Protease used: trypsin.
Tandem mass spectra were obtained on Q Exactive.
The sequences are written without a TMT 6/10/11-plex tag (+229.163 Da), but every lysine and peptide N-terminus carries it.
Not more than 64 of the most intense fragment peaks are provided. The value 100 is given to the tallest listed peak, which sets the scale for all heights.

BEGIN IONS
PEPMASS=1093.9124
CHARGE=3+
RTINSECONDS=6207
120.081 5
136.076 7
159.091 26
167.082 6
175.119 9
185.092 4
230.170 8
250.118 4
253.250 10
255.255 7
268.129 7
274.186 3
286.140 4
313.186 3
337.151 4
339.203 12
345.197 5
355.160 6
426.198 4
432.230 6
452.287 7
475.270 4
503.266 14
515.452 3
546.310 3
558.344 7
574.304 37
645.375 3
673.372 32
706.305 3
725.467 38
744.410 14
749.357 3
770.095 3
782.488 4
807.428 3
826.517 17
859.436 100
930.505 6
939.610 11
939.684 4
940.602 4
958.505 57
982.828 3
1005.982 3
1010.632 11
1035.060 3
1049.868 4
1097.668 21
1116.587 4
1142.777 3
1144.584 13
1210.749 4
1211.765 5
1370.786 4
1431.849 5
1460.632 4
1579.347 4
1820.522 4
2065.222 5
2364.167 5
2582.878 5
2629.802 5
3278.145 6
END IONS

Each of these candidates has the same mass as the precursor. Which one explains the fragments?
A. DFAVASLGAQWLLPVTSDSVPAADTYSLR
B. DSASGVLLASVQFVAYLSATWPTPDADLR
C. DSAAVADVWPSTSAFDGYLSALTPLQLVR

Which one? C, DSAAVADVWPSTSAFDGYLSALTPLQLVR. Matching the b and y ions to the spectrum gives 2 for A, 4 for B and 16 for C.

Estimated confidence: almost certain
Identified fragments: 120.081: F immonium, 136.076: Y immonium, 159.091: W immonium, 167.082: internal PS-H2O, 175.119: y1, 185.092: internal PS, 230.170: intact tag, 274.186: y2, 286.140: internal VAD, 313.186: internal AAVA, 339.203: internal PLQ, 345.197: b1, 432.230: b2, 452.287: internal PLQL, 475.270: a3, 503.266: b3, 546.310: a4, 574.304: b4, 645.375: a5, 673.372: b5, 725.467: y6, 744.410: b6, 826.517: y7, 859.436: b7, 930.505: a8, 958.505: b8, 1010.632: y9, 1097.668: y10, 1116.587: a9, 1144.584: b9, 1210.749: y11